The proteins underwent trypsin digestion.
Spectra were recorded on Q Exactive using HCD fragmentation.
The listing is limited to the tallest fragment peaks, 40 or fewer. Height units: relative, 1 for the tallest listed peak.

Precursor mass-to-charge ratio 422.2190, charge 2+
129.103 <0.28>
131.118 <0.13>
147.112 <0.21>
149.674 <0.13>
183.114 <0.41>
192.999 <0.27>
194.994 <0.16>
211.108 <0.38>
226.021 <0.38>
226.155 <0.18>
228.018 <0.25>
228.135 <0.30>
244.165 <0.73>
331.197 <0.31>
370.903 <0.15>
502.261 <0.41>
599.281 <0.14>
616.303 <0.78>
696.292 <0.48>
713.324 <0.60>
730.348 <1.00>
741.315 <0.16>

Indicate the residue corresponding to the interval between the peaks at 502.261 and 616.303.
The residue matching the gap of 114.042 is asparagine (N), residue mass 114.043.

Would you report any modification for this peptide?
Negative.

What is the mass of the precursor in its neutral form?
Take the m/z, subtract 1.00728, multiply what remains by 2, and you get 842.423 Da.

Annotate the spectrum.
730.35 -> y7, 616.30 -> y6, 244.17 -> y2, 713.32 -> y7-NH3, 502.26 -> y5, 211.11 -> b2-NH3, 331.20 -> y3, 228.14 -> b2, 129.10 -> y1-H2O, 147.11 -> y1, 226.16 -> y2-H2O, 599.28 -> y6-NH3

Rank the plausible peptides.
1) LNNGNSPK 0.99

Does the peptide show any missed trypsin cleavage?
No site was missed.